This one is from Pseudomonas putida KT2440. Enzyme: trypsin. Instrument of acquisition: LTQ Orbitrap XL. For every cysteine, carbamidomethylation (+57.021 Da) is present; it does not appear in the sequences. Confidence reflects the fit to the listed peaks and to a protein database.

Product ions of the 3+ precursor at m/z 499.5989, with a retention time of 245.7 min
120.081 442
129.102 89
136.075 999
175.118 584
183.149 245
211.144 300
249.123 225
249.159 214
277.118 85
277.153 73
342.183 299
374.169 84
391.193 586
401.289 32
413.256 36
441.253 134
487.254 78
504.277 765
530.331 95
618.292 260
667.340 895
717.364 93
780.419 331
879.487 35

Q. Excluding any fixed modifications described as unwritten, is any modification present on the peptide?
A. No modifications to list.

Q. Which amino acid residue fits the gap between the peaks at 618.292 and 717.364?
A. Between the peaks lies a gap of 99.072, matching valine (V), for which the residue mass is 99.068.

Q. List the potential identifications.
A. FEPLMVLYLTDR
Reliability: 0.99

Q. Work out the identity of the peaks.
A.
mz,ion
120.081,imm(F)
136.075,imm(Y)
175.118,y1
183.149,internal-PL-CO
211.144,internal-PL
249.123,a2
249.159,internal-LY-CO
277.118,b2
277.153,internal-LY
342.183,internal-PLM
374.169,b3
391.193,y3
441.253,internal-PLMV
487.254,b4
504.277,y4
618.292,b5
667.340,y5
717.364,b6
780.419,y6
879.487,y7

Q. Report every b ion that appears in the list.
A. b2, b3, b4, b5 and b6.

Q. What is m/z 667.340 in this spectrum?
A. Ion: y5. m/z: 667.340. Corresponds to the last 5 residues (YLTDR), charge 1+.

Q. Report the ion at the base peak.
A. For m/z 136.075, the assignment is imm(Y): the immonium ion of tyrosine.

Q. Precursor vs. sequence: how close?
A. The calculated m/z is 499.5988, so the error is +0.3 ppm.